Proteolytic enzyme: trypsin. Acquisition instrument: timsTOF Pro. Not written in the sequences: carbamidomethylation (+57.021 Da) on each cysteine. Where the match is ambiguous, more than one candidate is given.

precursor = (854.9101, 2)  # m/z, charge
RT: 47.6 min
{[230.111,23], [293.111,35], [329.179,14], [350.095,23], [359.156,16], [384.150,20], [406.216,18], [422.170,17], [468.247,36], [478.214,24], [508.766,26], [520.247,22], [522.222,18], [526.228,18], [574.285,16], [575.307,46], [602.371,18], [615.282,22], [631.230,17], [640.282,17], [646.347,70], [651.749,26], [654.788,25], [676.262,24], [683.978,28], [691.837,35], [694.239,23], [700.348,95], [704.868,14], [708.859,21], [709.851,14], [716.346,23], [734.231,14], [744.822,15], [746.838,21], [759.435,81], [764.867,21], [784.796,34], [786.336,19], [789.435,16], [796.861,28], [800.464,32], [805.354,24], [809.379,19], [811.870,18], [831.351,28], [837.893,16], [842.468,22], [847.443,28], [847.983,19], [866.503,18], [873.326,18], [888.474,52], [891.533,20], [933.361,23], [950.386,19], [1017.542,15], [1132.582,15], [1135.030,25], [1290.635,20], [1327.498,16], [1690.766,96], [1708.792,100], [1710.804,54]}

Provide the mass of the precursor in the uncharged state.
Using (m/z − 1.00728) × 2, the mass is 1707.806 Da.

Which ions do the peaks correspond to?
{"y5": 575.307, "y6": 646.347, "y7": 759.435, "y8": 888.474, "y9++": 508.766, "y13++": 708.859, "b2": 293.111, "b4": 522.222, "b8": 950.386, "y13-NH3++": 700.348, "y14-NH3++": 764.867, "b6-NH3": 676.262, "b8-NH3": 933.361, "internal EQT": 359.156}

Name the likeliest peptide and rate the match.
YEQTGNQELAEALSR [99%]

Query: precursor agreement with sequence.
The expected m/z is 854.9105, making the error -0.4 ppm.

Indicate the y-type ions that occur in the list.
y5, y6, y7, y8, y9 and y13.

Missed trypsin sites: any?
Missed cleavages: none.

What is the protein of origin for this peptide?
Dolichyl-diphosphooligosaccharide--protein glycosyltransferase 48 kDa subunit (ddost, A0A6P6MLN9, Carassius auratus), residues 293 to 307 (shared; other genes: 13).